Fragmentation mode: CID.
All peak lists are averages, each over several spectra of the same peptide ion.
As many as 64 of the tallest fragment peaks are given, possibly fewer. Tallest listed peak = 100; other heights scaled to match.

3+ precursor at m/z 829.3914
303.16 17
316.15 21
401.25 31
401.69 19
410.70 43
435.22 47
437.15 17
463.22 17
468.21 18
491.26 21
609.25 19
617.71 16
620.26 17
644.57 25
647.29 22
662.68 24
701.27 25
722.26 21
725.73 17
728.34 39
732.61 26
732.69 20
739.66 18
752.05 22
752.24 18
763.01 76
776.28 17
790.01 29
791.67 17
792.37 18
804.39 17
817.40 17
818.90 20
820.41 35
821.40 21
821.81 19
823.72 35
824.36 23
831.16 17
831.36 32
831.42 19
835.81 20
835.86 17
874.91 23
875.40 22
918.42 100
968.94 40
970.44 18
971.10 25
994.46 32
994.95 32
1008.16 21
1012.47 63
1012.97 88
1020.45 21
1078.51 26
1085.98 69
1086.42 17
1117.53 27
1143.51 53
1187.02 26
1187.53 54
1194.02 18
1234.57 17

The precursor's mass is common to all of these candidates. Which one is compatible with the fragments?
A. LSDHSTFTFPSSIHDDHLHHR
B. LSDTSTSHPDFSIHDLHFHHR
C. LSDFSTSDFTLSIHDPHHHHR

Answer: C (LSDFSTSDFTLSIHDPHHHHR). The counts of b and y ions that match are 4 for A, 4 for B and 13 for C.

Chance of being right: 0.99
Assignments: 820.41: y6 | 410.70: y6++ | 468.21: y7++ | 817.40: y13++ | 874.91: y14++ | 918.42: y15++ | 968.94: y16++ | 1012.47: y17++ | 1085.98: y18++ | 1143.51: y19++ | 1187.02: y20++ | 791.67: y20+++ | 316.15: b3 | 463.22: b4 | 435.22: a4 | 823.72: prec-NH3+++ | 875.40: y14++ iso1 | 1012.97: y17++ iso1 | 1187.53: y20++ iso1